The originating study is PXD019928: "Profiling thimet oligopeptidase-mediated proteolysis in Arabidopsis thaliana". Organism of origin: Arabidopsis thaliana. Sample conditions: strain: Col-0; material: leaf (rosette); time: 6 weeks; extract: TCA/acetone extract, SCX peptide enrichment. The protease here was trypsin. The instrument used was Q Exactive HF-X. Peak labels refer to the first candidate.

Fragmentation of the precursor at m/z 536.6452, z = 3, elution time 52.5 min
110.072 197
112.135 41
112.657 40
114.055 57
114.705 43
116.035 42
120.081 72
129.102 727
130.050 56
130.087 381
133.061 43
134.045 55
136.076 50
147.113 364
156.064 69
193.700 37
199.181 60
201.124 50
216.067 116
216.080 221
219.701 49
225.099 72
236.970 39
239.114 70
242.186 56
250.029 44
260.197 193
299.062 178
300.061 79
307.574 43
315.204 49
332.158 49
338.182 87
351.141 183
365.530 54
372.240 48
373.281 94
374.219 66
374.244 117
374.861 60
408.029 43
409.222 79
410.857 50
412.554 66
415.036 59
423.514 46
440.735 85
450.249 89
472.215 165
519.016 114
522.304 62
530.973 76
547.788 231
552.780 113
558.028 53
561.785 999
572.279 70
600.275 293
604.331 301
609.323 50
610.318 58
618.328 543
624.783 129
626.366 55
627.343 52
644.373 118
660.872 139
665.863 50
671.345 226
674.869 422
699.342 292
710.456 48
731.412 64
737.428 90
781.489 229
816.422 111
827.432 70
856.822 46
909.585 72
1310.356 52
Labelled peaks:
110.072,imm(H)
114.055,b1
129.102,y1-H2O
130.087,y1-NH3
147.113,y1
225.099,int SH
242.186,y2-H2O
260.197,y2
338.182,int SHI
373.281,y3
409.222,int ASHI
440.735,b8-H2O^2
472.215,b4
530.973,prec-NH3^3
552.780,b10-H2O^2
561.785,b10^2
572.279,a5
600.275,b5
609.323,b11-H2O^2
618.328,b11^2
665.863,b12-H2O^2
671.345,a6
674.869,b12^2
699.342,b6
710.456,y6
731.412,b13^2
781.489,y7
827.432,b7
909.585,y8
Proposed peptide: (+42.01)-ASRDQVKASHILIK
Confidence: 0.99
Elemental formula: C70H122N22O21; Intensity explained: 60%; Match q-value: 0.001; Species: Arabidopsis thaliana; Order taken from the database: S2-D4, S9-H10